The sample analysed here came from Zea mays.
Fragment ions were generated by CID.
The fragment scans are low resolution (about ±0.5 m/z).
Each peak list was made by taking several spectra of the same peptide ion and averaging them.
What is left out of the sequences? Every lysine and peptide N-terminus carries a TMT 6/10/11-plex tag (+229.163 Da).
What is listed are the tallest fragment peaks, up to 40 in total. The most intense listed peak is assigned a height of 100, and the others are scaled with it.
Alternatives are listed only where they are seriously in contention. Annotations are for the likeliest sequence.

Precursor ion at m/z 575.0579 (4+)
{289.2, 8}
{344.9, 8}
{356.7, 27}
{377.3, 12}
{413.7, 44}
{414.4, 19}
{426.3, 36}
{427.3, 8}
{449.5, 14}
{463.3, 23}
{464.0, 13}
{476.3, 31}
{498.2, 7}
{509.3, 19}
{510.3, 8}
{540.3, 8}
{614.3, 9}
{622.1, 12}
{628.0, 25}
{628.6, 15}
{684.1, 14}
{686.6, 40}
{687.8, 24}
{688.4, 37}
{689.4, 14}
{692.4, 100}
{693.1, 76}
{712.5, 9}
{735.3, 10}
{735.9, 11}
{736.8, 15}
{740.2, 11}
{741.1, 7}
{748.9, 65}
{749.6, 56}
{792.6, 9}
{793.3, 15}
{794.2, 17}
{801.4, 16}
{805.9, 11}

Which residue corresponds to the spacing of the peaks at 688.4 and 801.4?
Gap of 113.0 observed, consistent with residue mass 113.1 for leucine or isoleucine (L/I).

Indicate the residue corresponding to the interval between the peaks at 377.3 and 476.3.
Observed 99.0, residue mass 99.1, matched to valine (V).

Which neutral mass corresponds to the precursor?
That works out to 2296.202 Da: (m/z − 1.00728) × 4.

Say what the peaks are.
289.2 y2, 426.3 y3, 688.4 y5, 344.9 y5(2+), 801.4 y6, 686.6 y11(2+), 736.8 y12(2+), 793.3 y13(2+), 377.3 b1, 476.3 b2, 712.5 b4, 356.7 b4(2+), 413.7 b5(2+), 463.3 b6(2+), 628.0 b9(2+), 692.4 b10(2+), 748.9 b11(2+), 805.9 b12(2+), 540.3 y4-17, 427.3 y3 M+1, 689.4 y5 M+1

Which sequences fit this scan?
FVVHNVSELELLMMHNR [near certain]

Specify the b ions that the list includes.
b1, b2, b4, b5, b6, b9, b10, b11 and b12.

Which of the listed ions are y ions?
y2, y3, y5, y6, y11, y12 and y13.

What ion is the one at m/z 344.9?
Ion: y5(2+). m/z: 344.9. Corresponds to the last 5 residues (MMHNR), charge 2+.